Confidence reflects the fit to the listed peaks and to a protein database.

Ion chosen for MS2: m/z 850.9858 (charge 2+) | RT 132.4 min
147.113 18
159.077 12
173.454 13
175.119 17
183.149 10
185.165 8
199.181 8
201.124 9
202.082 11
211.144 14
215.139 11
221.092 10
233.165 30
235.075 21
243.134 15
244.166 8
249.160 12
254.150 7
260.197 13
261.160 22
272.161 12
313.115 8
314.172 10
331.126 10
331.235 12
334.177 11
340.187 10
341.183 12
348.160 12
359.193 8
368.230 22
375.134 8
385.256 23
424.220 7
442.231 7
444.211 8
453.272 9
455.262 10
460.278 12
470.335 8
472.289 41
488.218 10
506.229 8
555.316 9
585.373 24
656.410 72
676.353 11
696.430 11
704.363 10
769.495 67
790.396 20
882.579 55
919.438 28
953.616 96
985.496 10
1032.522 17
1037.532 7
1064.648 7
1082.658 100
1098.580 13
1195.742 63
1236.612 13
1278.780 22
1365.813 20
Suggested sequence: TGLSM(ox)LEALIALSPLR - medium, 70%; else TGLSM(ox)LEALIAISPLR - very low, 25%
These differ only by I and L, which have the same mass.
Precursor neutral mass: 1699.957 Da
Identified fragments for the first candidate:
159.077  b2
175.119  y1
183.149  internal-PL-CO
201.124  internal-LS
211.144  internal-PL
215.139  internal-LE-CO
235.075  internal-SM(ox)
243.134  internal-LE
244.166  a3
254.150  b3-H2O
272.161  b3
314.172  internal-LEA
341.183  b4-H2O
348.160  internal-LSM(ox)
359.193  b4
368.230  y3-NH3
385.256  y3
442.231  b5-CH4SO
455.262  y4-NH3
472.289  y4
488.218  b5-H2O
506.229  b5
555.316  b6-CH4SO
585.373  y5
656.410  y6
769.495  y7
882.579  y8
953.616  y9
1064.648  y10-H2O
1082.658  y10
1098.580  b11-H2O
1195.742  y11
1278.780  y12-CH4SO
1365.813  y13-CH4SO

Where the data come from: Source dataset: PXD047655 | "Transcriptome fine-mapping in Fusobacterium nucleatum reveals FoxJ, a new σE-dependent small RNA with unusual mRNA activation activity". The sample originates from Fusobacterium nucleatum subsp. nucleatum ATCC 23726. Conditions of this sample: strain: ATCC 23726; material: cells; genome: NZ_CP028109.1. Digestion of the proteins employed trypsin. The fragmentation method was HCD, and the measurements were made on Orbitrap Fusion.